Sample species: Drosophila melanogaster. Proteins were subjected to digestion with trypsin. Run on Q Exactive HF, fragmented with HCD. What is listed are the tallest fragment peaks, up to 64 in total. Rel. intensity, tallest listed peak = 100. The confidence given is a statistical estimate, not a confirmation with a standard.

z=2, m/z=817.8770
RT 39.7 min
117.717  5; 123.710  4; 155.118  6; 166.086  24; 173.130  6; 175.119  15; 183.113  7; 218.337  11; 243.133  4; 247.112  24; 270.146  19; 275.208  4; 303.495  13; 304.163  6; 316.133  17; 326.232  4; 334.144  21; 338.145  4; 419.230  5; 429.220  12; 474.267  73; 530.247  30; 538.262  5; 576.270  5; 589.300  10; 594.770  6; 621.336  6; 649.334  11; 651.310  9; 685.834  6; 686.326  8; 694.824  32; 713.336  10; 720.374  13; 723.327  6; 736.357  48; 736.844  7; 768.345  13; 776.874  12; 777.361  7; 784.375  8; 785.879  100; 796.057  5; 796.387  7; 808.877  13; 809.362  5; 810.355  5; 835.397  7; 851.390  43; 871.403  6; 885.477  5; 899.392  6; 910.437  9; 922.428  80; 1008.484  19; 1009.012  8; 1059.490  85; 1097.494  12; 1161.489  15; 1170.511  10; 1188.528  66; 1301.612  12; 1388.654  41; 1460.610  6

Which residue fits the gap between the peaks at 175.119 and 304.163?
Spacing 129.044 -> glutamate (E), residue mass 129.043.

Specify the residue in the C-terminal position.
Arginine, written R.

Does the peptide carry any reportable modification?
Yes: oxidation on M2.

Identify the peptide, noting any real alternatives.
VM(+15.99)SIEHADFDGIER (near certain, 99%)

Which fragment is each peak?
y1+ = 175.119, y2+ = 304.163, y4+ = 474.267, y5+ = 589.300, y6+ = 736.357, y7+ = 851.390, y8+ = 922.428, y9+ = 1059.490, y9++ = 530.247, y10+ = 1188.528, y10++ = 594.770, y11+ = 1301.612, y11++ = 651.310, y12+ = 1388.654, y12++ = 694.824, y13++ = 768.345, b2+ = 247.112, b3+ = 334.144, b5+ = 576.270, b6+ = 713.336, b7+ = 784.375, b8+ = 899.392, b10+ = 1161.489, y10-H2O+ = 1170.511, b2-CH4SO+ = 183.113, b3-CH4SO+ = 270.146, b3-H2O+ = 316.133, b4-H2O+ = 429.220, b6-CH4SO+ = 649.334, b7-CH4SO+ = 720.374, b8-CH4SO+ = 835.397, b10-CH4SO+ = 1097.494, a8+ = 871.403, precursor-CH4SO++ = 785.879, precursor-H2O++ = 808.877, precursor-NH3++ = 809.362, internal IE = 243.133, internal EHA = 338.145